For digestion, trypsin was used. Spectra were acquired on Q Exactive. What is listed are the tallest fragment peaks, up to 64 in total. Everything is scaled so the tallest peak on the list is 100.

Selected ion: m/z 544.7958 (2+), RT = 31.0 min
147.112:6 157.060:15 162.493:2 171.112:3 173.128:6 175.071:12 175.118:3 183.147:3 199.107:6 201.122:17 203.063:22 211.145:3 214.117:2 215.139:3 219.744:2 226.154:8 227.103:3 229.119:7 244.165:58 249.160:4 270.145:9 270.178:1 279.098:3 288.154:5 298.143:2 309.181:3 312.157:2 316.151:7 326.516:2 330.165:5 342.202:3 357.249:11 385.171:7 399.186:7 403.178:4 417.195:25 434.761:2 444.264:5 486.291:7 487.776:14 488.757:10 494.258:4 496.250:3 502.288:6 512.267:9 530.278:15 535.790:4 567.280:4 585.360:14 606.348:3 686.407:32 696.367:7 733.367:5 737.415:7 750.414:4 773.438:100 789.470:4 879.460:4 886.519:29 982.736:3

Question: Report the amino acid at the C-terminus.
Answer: Lysine (K)

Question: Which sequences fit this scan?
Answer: SDISTVEIPK, probability 99%

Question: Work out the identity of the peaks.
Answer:
ion	m/z
y7	773.438
y2	244.165
y6	686.407
y8	886.519
int(DIST)	417.195
b2	203.063
int(IS)	201.122
y5	585.360
a2	175.071
y3	357.249
y2-H2O	226.154
b4-H2O	385.171
y4	486.291
b3	316.151
int(DI)	229.119
y1	147.112
int(IS-CO)	173.128
int(TVE)	330.165
a3	288.154
parent-H2O++	535.790
b4	403.178
int(IP)	211.145
int(IP-CO)	183.147
int(VEI)	342.202
int(TVE-H2O)	312.157
y8-H2O++	434.761
b3-H2O	298.143

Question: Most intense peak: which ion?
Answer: Ion y7 is the peak at m/z 773.438: the last 7 residues (STVEIPK), charge 1+.

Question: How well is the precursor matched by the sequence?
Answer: m/z calculated: 544.7953. Resulting error: +0.9 ppm.

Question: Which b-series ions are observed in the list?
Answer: b2, b3 and b4.

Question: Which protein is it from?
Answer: Probable U3 small nucleolar RNA-associated protein 11 (At3g60360, Q9M223), residues 152 to 161.